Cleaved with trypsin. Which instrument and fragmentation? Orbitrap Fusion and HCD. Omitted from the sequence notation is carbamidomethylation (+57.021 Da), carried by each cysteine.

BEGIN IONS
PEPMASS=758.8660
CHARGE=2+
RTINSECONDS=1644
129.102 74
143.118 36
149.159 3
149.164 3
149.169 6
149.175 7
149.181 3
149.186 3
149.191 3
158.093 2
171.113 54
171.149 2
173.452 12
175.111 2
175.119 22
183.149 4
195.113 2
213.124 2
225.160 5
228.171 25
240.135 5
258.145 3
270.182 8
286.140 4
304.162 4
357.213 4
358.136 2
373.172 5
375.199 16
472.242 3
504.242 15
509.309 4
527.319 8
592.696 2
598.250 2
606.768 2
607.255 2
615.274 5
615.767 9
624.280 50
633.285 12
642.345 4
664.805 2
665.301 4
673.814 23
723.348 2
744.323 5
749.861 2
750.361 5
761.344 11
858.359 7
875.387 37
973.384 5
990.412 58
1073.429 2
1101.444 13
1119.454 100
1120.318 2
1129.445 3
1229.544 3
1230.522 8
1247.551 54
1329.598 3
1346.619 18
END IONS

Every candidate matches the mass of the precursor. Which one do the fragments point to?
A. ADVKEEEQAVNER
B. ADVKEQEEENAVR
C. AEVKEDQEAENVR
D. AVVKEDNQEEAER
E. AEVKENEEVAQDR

D
Matched fragment ions of the b and y series: 4 for A, 3 for B, 2 for C, 18 for D and 2 for E.

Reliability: 0.99
Fragment assignments:
- y(1) +R, 175.119
- y(2) +E, 304.162
- y(3) +A, 375.199
- y(4) +E, 504.242
- y(5) +E, 633.285
- y(6) +Q, 761.344
- y(7) +N, 875.387
- y(8) +D, 990.412
- y(9) +E, 1119.454
- y(10) +K, 1247.551
- y(10)^2, 624.280
- y(11) +V, 1346.619
- y(11)^2, 673.814
- y(12)^2 +V, 723.348
- b(2) +AV, 171.113
- b(3) +V, 270.182
- b(5) +KE, 527.319
- b(6) +D, 642.345
- y(1)-17, 158.093
- y(5)-18, 615.274
- y(6)-17, 744.323
- y(7)-17, 858.359
- y(8)-17, 973.384
- y(9)-18, 1101.444
- y(10)-18, 1229.544
- y(10)-17, 1230.522
- y(10)-17^2, 615.767
- y(11)-17, 1329.598
- y(11)-18^2, 664.805
- y(11)-17^2, 665.301
- b(5)-18, 509.309
- a(2), 143.118
- prec-18^2, 749.861
- int VK, 228.171
- int KE-18, 240.135
- int KE, 258.145
- int VKE, 357.213
- int DNQ, 358.136
- int KED, 373.172
- int VKED, 472.242